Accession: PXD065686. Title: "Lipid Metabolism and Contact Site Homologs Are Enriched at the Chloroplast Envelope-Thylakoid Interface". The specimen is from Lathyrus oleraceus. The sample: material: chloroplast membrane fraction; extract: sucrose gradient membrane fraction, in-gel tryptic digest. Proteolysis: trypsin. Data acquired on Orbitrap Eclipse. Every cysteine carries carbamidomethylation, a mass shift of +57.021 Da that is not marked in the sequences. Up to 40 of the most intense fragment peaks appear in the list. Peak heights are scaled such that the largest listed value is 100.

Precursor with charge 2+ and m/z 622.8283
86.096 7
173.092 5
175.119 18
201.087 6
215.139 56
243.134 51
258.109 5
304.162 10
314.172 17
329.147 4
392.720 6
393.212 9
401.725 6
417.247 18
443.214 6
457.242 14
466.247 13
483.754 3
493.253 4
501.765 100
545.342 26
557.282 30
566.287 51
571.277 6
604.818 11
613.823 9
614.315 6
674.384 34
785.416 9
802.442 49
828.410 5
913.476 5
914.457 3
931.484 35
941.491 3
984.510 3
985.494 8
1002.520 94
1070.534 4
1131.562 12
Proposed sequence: LEAEQEKLER 99%
Elemental formula: C52H89N15O20
Theoretical neutral mass: 1243.6408 Da
Cleavages seen: 9 of 9
Protein: Protein PLASTID TRANSCRIPTIONALLY ACTIVE 12 (KIW84_015143, A0A9D5H068)
Position in protein: 286-295
Organism: Pisum sativum
Matched peaks: 86.10 (immonium L/I); 173.09 (EA-CO internal); 175.12 (y1); 201.09 (EA internal); 215.14 (a2); 243.13 (b2); 258.11 (EQ internal); 304.16 (y2); 314.17 (b3); 329.15 (AEQ internal); 392.72 (y6-H2O²⁺); 393.21 (y6-NH3²⁺); 401.73 (y6²⁺); 417.25 (y3); 443.21 (b4); 457.24 (y7-H2O²⁺); 466.25 (y7²⁺); 493.25 (y8-NH3²⁺); 501.77 (y8²⁺); 545.34 (y4); 557.28 (y9-H2O²⁺); 566.29 (y9²⁺); 571.28 (b5); 613.82 (precursor-H2O²⁺); 614.32 (precursor-NH3²⁺); 674.38 (y5); 785.42 (y6-NH3); 802.44 (y6); 828.41 (b7); 913.48 (y7-H2O); 914.46 (y7-NH3); 931.48 (y7); 941.49 (b8); 984.51 (y8-H2O); 985.49 (y8-NH3); 1002.52 (y8); 1070.53 (b9); 1131.56 (y9)